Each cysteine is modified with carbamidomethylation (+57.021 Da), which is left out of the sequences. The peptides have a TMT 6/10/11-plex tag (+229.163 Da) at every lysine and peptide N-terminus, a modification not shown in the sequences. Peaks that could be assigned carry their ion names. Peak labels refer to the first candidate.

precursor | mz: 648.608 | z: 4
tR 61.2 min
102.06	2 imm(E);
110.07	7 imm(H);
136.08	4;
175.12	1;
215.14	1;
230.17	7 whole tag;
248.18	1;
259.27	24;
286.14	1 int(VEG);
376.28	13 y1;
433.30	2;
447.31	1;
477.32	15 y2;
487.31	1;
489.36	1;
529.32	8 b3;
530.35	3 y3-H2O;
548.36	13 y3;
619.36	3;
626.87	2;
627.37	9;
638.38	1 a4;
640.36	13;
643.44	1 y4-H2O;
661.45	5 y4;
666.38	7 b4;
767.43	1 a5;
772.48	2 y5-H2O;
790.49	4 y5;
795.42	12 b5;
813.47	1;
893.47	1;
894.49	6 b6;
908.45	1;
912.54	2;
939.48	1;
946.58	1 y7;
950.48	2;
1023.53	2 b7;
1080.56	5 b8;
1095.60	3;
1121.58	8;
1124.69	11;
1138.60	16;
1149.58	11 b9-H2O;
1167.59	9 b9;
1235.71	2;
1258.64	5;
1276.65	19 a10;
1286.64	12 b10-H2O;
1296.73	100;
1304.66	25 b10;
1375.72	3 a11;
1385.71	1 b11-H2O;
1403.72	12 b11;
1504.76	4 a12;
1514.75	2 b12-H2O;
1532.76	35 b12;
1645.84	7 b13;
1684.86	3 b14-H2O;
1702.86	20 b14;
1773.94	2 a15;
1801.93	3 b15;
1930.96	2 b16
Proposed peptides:
1. AIDHEVEGSHVEIGVELATK - 99%
Modified residues: only the fixed ones
Molecular formula: C108[13C]8H189N27[15N]2O37
Share of listed intensity explained: 57%
Cleavages seen: 17 of 19
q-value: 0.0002
Protein match: Ribonuclease Y (rny, O31774)
Protein's organism: Bacillus subtilis
Precursor neutral mass: 2590.403 Da

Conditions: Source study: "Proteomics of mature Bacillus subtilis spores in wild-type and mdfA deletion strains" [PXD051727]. The sample was sourced from Bacillus subtilis PY79. Proteins were proteolysed with trypsin. The experiment used Orbitrap Fusion as its mass spectrometer.